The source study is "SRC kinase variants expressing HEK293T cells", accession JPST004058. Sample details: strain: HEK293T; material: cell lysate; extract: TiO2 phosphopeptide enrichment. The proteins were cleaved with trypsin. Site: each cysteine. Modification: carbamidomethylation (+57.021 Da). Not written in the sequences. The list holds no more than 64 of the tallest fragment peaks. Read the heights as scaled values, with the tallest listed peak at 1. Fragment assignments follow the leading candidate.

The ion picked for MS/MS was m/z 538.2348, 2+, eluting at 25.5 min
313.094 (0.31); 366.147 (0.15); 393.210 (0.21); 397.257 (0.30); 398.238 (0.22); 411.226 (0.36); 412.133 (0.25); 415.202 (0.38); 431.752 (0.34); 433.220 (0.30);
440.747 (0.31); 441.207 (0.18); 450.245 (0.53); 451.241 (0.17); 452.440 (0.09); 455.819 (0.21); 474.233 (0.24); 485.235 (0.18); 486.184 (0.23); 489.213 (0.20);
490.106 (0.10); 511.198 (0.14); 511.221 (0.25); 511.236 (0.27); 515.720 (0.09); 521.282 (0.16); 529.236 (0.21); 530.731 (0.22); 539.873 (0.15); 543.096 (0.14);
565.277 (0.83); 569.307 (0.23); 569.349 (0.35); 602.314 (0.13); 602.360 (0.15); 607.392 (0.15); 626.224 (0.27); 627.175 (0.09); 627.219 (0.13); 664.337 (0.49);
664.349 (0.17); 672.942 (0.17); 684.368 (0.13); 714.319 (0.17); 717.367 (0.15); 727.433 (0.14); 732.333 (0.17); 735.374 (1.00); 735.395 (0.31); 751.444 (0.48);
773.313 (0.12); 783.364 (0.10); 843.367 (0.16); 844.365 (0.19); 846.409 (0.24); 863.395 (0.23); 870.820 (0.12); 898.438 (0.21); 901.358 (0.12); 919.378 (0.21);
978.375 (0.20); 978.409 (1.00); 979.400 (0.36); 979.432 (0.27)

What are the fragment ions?
* 450.245 = y3
* 565.277 = y4
* 664.337 = y5
* 735.374 = y6
* 978.409 = y7
* 412.133 = b3
* 511.198 = b4
* 626.224 = b5
* 901.358 = b7
* 433.220 = y3-NH3
* 717.367 = y6-H2O
* 313.094 = a2
* 529.236 = parent-H2O++

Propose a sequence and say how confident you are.
PY(ph)AVDFQR
Confidence in the match: 0.99

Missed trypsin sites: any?
There are none.

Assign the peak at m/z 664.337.
The ion y5 gives the peak at m/z 664.337; it corresponds to the last 5 residues (VDFQR), charge 1+.